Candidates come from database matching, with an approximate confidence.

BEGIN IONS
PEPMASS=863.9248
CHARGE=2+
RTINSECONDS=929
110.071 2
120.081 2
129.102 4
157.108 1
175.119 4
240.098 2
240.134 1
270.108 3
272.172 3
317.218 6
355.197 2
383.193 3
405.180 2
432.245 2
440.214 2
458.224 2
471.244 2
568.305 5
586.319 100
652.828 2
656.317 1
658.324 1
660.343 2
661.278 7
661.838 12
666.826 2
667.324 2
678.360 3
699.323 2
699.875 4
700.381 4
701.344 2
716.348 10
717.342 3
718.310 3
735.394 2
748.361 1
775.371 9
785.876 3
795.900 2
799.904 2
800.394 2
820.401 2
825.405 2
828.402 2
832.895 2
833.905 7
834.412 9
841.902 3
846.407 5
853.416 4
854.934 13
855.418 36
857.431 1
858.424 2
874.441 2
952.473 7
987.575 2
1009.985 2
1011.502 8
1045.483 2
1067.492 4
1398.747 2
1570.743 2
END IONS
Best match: AGFEVRDVHPSHYGR (confidence 99%)
Modified residues: none | Molecular formula: C76H111N25O22 | Error: +0.9 ppm | Bond coverage: 10 of 14 | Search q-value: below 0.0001 | Protein: DNA-directed RNA polymerase subunit beta (rpoB, B2UQY2) | Protein positions: 477-491 | Precursor neutral mass: 1725.835 Da | Order not shown by the fragments: F3-E4, V5-R6, P10-H12
Fragment annotation: 175.119 = y1 | 716.348 = y6 | 853.416 = y7 | 952.473 = y8 | 1067.492 = y9 | 661.838 = y11^2 | 799.904 = y13^2 | 828.402 = y14^2 | 405.180 = b4 | 660.343 = b6 | 775.371 = b7 | 874.441 = b8 | 1011.502 = b9 | 666.826 = b12^2 | 748.361 = b13^2 | 157.108 = y1-H2O | 699.323 = y6-NH3 | 652.828 = y11-H2O^2 | 855.418 = parent-NH3^2 | 110.071 = imm H | 120.081 = imm F | 667.324 = b12^2+i

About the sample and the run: Material from Akkermansia muciniphila ATCC BAA-835 was analysed. The sample: strain: MucT (ATCC BAA-835); material: cells; medium: basal medium; treatment: vehicle control; time: 21 h. The digesting enzyme was trypsin. Instrument = Orbitrap Exploris 480; fragmentation = HCD.